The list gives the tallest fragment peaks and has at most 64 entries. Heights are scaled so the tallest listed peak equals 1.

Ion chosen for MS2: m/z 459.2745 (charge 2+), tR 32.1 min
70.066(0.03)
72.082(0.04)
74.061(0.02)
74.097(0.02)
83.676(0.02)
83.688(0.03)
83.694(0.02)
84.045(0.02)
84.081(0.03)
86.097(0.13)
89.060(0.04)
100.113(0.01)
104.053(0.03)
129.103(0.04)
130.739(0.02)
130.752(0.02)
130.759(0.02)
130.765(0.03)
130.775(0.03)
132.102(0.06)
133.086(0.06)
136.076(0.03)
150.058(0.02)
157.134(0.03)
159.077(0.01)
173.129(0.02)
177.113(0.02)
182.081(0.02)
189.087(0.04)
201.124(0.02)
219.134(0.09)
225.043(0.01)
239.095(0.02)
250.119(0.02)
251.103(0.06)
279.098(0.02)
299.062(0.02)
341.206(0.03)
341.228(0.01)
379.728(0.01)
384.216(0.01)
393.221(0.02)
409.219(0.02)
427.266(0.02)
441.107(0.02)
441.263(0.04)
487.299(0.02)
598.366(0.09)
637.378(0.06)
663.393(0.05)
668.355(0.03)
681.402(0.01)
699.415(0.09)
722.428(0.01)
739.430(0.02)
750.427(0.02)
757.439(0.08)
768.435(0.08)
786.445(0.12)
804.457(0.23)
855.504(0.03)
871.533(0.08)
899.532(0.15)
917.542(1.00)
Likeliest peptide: ALREKTSL 0.75; or ASLRVATSL 0.05
More than one peptide fits the precursor and some of the fragments.
Precursor neutral mass: 916.534 Da
Peak labels for the first candidate:
mz,ion
74.061,immonium T
84.045,immonium E-H2O
84.081,immonium K-NH3
86.097,immonium L/I
132.102,y1
157.134,a2
201.124,y2-H2O
219.134,y2
341.206,b6-H2O²⁺
341.228,b3
598.366,b5
681.402,b6-H2O
699.415,b6
768.435,b7-H2O
786.445,b7
917.542,prec

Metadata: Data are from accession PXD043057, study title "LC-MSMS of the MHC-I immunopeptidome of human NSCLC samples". Source species: Homo sapiens. Conditions of this sample: material: lung tumor tissue; clinical group: non-small cell lung carcinoma; extract: MHC class I immunoprecipitation (W6/32), eluted peptides. Measurement was carried out with no protease digestion. Instrument of acquisition: orbitrap.